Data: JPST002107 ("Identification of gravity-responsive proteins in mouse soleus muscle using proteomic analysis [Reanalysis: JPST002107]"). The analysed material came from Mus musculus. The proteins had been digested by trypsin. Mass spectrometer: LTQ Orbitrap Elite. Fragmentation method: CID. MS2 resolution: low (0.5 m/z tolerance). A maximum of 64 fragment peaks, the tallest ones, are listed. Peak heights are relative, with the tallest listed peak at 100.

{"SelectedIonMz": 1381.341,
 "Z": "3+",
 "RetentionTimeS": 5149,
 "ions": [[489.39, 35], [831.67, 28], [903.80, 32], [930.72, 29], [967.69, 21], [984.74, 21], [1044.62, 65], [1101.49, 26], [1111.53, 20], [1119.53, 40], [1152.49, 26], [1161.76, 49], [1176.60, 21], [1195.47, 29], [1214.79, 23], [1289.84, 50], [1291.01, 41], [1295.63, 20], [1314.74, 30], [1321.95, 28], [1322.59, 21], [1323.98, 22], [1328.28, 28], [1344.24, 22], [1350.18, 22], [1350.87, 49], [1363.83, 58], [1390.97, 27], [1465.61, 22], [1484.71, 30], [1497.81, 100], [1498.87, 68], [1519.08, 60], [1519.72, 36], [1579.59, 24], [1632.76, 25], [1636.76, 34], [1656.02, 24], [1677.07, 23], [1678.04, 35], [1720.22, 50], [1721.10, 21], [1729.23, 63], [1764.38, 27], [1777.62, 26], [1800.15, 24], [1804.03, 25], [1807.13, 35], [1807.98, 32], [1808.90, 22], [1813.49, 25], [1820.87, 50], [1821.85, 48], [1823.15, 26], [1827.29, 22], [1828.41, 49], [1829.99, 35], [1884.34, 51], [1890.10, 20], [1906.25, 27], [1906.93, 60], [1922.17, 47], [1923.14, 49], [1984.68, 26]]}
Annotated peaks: 489.39 [y4], 831.67 [y7 +NEV], 930.72 [y8 +V], 1044.62 [y9 +N], 1289.84 [y11 +NM], 1390.97 [y12 +T], 1519.08 [y13 +Q], 1677.07 [y15 +GT], 1820.87 [y17 +GS], 1922.17 [y18 +T], 1579.59 [y28^2+], 1828.41 [y33^2+], 1295.63 [y35^3+ +EV], 984.74 [b10], 1350.87 [b13 +NDH], 1497.81 [b14 +F], 1807.13 [b17 +PLV], 1906.25 [b18 +V], 1656.02 [b31^2+], 1777.62 [b33^2+ +NE], 1827.29 [b34^2+ +V], 1804.03 [y17-NH3], 967.69 [b10-NH3], 1152.49 [b21-H2O^2+], 1291.01 [y11 isotope], 1498.87 [b14 isotope], 1807.98 [b17 isotope], 1821.85 [y17 isotope], 1923.14 [y18 isotope]
First choice: AADEVAEGKLNDHFPLVVWQTGSGTQTNMNVNEVISNR with an M+1 precursor (0.45); AADEVAEGKLN(deam)DHFPLVVWQTGSGTQTNMNVNEVISNR (0.20)